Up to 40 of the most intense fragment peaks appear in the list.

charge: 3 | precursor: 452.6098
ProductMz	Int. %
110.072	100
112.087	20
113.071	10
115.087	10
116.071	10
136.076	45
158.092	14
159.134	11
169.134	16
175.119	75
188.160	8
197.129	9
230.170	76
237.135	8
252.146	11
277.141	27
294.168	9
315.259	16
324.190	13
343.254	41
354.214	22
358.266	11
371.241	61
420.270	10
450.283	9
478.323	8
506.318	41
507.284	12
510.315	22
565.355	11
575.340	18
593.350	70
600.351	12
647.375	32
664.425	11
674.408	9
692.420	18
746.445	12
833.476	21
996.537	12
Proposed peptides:
  [TMT6plex]-LYSVHRPVR (0.99)
Calculated monoisotopic mass: 1354.8036 Da
Mass error: +2.9 ppm
Intensity explained: 87%
Backbone bonds with an ion: 6 of 8
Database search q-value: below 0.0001
Source protein: Microfibrillar-associated protein 5 (Mfap5, Q9QZJ6)
Protein's organism: Mus musculus
Precursor neutral mass: 1354.808 Da
Residues whose order the peaks leave open: H5-R6, P7-V8
What each peak is: 110.072 [immonium H], 112.087 [immonium R-NH3], 136.076 [immonium Y], 158.092 [y1-NH3], 169.134 [int(PV-CO)], 175.119 [y1], 197.129 [int(PV)], 230.170 [cleaved tag], 237.135 [int(VH)], 294.168 [int(HR)], 315.259 [a1], 324.190 [y5-NH3²⁺], 343.254 [b1], 354.214 [y3-NH3], 371.241 [y3], 478.323 [a2], 506.318 [b2], 507.284 [y8²⁺], 510.315 [y4-NH3], 565.355 [a3], 575.340 [b3-H2O], 593.350 [b3], 647.375 [y5-NH3], 664.425 [a4], 674.408 [b4-H2O], 692.420 [b4], 746.445 [y6-NH3], 833.476 [y7-NH3], 996.537 [y8-NH3]

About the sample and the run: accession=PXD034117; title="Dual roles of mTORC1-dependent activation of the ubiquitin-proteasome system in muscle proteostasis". Species: Mus musculus. Sample details: material: skeletal muscle. The peptides come from proteins digested with trypsin. These spectra were measured on Q Exactive HF.